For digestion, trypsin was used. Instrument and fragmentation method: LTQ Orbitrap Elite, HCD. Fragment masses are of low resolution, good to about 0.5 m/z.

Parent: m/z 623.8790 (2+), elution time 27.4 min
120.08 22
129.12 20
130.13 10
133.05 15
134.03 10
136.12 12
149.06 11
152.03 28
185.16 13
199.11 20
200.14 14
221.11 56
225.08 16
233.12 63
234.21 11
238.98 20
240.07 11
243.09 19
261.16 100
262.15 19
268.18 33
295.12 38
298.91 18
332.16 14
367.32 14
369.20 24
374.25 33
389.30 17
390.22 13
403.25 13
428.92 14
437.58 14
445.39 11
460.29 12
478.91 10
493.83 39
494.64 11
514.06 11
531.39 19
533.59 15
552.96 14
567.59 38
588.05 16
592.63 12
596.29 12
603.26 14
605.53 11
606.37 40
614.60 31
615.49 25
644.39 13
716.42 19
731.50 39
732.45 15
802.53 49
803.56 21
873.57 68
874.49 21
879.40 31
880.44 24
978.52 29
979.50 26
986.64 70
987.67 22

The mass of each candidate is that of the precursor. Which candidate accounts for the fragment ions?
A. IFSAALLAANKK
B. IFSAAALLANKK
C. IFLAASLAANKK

C, i.e. IFLAASLAANKK. Count the b and y ions that match: 10 for A, 6 for B and 16 for C.

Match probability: 0.99
Fragment matches:
  120.08 immonium F
  129.12 y1-H2O+
  233.12 a2+
  243.09 b2-H2O+
  261.16 b2+
  374.25 b3+
  389.30 y3+
  445.39 b4+
  460.29 y4+
  493.83 y10++
  531.39 y5+
  567.59 y11++
  603.26 b6+
  614.60 parent-H2O++
  644.39 y6+
  716.42 b7+
  731.50 y7+
  732.45 y7+ iso1
  802.53 y8+
  803.56 y8+ iso1
  873.57 y9+
  874.49 y9+ iso1
  986.64 y10+
  987.67 y10+ iso1